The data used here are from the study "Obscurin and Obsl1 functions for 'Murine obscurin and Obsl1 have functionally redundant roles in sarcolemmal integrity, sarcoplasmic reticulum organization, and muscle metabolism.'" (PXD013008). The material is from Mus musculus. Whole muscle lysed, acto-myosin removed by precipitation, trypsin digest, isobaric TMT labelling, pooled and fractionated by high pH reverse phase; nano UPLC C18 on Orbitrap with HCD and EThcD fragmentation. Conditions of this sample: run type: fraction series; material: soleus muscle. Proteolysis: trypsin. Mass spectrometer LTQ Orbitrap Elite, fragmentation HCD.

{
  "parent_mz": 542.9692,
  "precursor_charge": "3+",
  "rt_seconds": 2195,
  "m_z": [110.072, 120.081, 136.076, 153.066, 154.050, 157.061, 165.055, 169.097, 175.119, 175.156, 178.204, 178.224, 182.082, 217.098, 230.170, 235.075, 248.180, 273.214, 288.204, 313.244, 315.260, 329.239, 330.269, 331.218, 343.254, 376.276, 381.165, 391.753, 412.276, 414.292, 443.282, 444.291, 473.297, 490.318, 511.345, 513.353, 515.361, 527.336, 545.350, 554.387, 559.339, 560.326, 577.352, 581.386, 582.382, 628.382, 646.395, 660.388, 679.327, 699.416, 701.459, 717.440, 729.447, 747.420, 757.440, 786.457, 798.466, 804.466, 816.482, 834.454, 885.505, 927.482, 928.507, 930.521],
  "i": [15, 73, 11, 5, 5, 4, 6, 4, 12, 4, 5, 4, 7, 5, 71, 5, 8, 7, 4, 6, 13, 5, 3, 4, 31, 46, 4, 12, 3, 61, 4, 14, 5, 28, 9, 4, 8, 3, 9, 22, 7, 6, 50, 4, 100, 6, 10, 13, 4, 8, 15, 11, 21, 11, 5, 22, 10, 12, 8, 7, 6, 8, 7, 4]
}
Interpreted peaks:
y1 376.276
y2 490.318
y3 577.352
b1 343.254
b2 414.292
b3 511.345
b4 582.382
b5 729.447
b6 816.482
y2-17 473.297
y3-18 559.339
y3-17 560.326
y4-64 660.388
y5-64 747.420
y6-64 834.454
b6-18 798.466
b7-18 885.505
a1 315.260
a4 554.387
a5 701.459
int(AP) 169.097
int(SM[Oxidation]) 235.075
Imm-F 120.081
whole tag 230.170
Sequence: [TMT6plex]-IAPAFSSM[Oxidation]SNK[TMT6plex], secure, 99%
Mods: a TMT 6/10/11-plex tag on the N-terminus, oxidation on M8 and a TMT 6/10/11-plex tag on K11 | Elemental formula: C66[13C]8H121N15[15N]2O21S | Share of listed intensity explained: 69% | Bonds covered: 9 of 10 | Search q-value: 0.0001 | Protein: Thioredoxin-like protein 1 (Txnl1, Q8CDN6) | Protein positions: 40-50 | Taxon: Mus musculus | Observed mass: 1625.886 Da